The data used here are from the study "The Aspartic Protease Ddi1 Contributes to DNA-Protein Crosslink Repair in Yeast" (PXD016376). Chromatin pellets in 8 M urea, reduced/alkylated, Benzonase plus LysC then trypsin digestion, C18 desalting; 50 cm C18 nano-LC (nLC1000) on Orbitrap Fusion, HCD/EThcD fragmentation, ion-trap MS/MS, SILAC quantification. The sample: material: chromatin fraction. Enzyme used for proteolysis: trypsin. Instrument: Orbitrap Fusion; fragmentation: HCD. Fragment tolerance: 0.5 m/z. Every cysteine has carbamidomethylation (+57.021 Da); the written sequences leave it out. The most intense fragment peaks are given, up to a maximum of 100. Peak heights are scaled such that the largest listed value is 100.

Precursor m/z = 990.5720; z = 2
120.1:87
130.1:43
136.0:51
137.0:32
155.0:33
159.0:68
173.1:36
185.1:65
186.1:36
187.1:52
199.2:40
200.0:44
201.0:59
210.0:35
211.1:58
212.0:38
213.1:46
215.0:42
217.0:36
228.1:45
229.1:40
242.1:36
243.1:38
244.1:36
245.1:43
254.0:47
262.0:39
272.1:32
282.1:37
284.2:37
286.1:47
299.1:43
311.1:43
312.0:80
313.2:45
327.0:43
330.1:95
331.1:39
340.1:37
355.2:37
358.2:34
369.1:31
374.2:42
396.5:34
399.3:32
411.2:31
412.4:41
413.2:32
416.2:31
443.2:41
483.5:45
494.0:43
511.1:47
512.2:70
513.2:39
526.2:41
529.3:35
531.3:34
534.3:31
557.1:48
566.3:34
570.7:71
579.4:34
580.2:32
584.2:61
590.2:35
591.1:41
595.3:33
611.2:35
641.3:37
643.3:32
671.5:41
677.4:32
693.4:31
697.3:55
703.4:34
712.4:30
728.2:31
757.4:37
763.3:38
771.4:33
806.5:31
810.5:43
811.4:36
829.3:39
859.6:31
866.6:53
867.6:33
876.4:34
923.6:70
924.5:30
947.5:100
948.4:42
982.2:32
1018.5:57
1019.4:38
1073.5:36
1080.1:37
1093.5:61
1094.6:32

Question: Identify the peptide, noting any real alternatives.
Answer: VETISLEDGLLLLTQTVK(+8)
Est. probability: 99%
Next best: nothing close

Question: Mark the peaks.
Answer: b3 330.1; y8 923.6; y5 584.2; y10 1093.5; a2 201.0; y6 697.3; y2 254.0; y7 810.5; b4 443.2; y3 355.2; y1 155.0; y10 isotope 1094.6; b6 643.3; y8 isotope 924.5

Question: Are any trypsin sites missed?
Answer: It has none.

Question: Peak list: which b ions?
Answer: b3, b4 and b6.